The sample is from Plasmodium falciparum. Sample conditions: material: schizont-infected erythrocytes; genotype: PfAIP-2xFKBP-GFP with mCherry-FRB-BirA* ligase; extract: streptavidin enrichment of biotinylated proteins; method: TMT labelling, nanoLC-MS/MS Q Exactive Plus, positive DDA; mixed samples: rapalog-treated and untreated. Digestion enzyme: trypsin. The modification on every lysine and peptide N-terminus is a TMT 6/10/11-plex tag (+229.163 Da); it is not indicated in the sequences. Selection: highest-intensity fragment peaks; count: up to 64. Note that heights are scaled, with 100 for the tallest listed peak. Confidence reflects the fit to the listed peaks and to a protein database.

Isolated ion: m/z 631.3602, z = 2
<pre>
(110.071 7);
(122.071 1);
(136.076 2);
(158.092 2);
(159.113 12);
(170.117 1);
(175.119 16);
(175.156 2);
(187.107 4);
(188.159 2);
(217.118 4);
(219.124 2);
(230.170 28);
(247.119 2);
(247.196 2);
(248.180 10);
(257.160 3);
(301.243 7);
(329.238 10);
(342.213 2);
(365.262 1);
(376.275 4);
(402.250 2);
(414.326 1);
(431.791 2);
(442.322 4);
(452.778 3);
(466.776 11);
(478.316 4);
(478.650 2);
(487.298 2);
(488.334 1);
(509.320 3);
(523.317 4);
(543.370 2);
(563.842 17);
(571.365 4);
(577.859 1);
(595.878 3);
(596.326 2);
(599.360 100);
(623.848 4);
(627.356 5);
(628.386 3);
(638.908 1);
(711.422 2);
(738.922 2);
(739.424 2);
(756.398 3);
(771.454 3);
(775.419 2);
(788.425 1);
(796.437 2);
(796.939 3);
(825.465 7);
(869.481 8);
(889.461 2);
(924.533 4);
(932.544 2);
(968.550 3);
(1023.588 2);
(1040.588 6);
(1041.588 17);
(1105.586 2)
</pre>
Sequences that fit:
  VIEGM[Oxidation]NVVR	confident
Formula: C51[13C]4H97N14[15N]O16S
Theoretical neutral mass: 1260.7063 Da
Precursor mass error: -0.4 ppm
Bond coverage: 7 of 8
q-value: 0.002
Protein: Peptidyl-prolyl cis-trans isomerase (Q25756)
Position in protein: 139-147
Taxon: Plasmodium falciparum
Observed mass: 1260.706 Da
Ions assigned:
| m/z | ion |
|---|---|
| 599.360 | prec-CH4SO 2+ |
| 230.170 | tag ion |
| 175.119 | y1 |
| 329.238 | b1 |
| 869.481 | y8-CH4SO |
| 825.465 | b6-CH4SO |
| 301.243 | a1 |
| 627.356 | y6-CH4SO |
| 924.533 | b7-CH4SO |
| 571.365 | b3 |
| 442.322 | b2 |
| 628.386 | b4 |
| 756.398 | y7-CH4SO |
| 257.160 | y2-NH3 |
| 711.422 | b5-CH4SO |
| 158.092 | y1-NH3 |
| 889.461 | b6 |
| 487.298 | y4 |
| 543.370 | a3 |
| 775.419 | b5 |
| 414.326 | a2 |